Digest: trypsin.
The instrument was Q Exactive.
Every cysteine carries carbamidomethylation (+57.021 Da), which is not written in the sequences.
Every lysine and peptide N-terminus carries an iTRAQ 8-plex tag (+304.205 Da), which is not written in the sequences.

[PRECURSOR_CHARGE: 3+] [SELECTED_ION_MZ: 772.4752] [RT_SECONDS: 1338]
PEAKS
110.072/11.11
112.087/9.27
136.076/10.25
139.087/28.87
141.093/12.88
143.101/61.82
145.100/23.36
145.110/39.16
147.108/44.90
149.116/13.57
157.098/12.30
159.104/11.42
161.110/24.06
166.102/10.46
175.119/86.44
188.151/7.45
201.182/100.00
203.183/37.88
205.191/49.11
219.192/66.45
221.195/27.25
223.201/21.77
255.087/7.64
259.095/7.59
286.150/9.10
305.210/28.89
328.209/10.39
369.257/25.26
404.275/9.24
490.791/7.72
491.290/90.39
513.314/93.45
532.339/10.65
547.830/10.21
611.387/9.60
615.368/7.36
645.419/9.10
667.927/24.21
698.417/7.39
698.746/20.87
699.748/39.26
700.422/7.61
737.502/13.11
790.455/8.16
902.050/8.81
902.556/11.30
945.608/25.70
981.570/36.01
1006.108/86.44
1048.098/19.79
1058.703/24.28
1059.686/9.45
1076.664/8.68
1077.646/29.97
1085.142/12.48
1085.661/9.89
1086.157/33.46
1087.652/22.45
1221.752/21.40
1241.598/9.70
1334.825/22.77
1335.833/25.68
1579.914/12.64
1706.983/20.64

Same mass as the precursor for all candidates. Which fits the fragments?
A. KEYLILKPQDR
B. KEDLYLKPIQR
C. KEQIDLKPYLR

B - KEDLYLKPIQR. Ion types: b and y; matched: 3 for A, 14 for B and 4 for C.

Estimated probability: 0.99
Peak assignments: 112.087 is imm R-NH3, 136.076 is imm Y, 175.119 is y_1, 286.150 is y_2-NH3, 305.210 is whole tag, 369.257 is b_1²⁺, 491.290 is b_3²⁺, 513.314 is y_4, 547.830 is b_4²⁺, 611.387 is y_7²⁺, 667.927 is y_8²⁺, 737.502 is b_1, 902.050 is b_7²⁺, 902.556 is b_7²⁺+i, 945.608 is y_5, 981.570 is b_3, 1058.703 is y_6, 1076.664 is b_4-H2O, 1077.646 is b_4-NH3, 1221.752 is y_7, 1334.825 is y_8, 1335.833 is y_8+i